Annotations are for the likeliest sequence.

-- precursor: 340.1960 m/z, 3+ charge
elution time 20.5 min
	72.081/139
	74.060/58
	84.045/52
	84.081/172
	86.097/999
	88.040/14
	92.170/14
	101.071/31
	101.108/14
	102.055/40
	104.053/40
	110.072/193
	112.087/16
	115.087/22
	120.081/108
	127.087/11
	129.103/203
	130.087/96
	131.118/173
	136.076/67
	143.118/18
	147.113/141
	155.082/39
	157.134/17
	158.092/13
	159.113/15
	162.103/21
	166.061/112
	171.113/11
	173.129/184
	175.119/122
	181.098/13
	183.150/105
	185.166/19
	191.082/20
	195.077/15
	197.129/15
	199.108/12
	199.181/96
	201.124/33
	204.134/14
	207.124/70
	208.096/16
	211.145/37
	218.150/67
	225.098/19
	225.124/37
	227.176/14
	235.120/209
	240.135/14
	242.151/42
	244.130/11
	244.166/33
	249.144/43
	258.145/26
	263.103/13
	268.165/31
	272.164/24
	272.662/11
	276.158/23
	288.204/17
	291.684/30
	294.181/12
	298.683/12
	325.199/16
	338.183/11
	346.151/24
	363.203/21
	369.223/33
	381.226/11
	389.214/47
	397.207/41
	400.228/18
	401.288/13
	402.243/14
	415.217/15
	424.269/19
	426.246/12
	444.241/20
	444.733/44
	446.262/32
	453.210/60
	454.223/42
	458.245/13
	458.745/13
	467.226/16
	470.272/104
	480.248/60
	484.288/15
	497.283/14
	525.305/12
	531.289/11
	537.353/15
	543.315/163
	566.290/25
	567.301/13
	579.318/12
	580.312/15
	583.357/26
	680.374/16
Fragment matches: 147.113 y(1) +K, 74.060 y(1)^2+, 276.158 y(2) +E, 446.262 y(4) +GL, 543.315 y(5) +P, 272.164 y(5)^2+, 680.374 y(6) +H, 389.214 y(7)^2+ +P, 242.151 b(2) +LQ, 129.103 y(1)-H2O, 130.087 y(1)-NH3, 258.145 y(2)-H2O, 525.305 y(5)-H2O, 444.241 y(8)-H2O^2+, 444.733 y(8)-NH3^2+, 225.124 b(2)-NH3, 268.165 int. PGL, 397.207 int. PGLE, 84.045 imm(E-H2O), 84.081 imm(K-NH3), 86.097 imm(L/I), 101.071 imm(Q), 101.108 imm(K), 102.055 imm(E), 110.072 imm(H)
Candidate: LQPHPGLEK
ID confidence: 99%
Share of listed intensity explained: 48%
Protein: Malectin (Mlec, Q6ZQI3)
Species: Mus musculus
Measured neutral mass: 1017.566 Da
Order not shown by the fragments: L1-Q2, G6-L7

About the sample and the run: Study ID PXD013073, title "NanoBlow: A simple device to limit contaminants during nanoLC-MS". Source organism: Mus musculus. Sample details: material: brain tryptic digest; dose: 100 ng peptide injected. Digested with trypsin. Tandem mass spectra were obtained on Q Exactive by means of HCD fragmentation.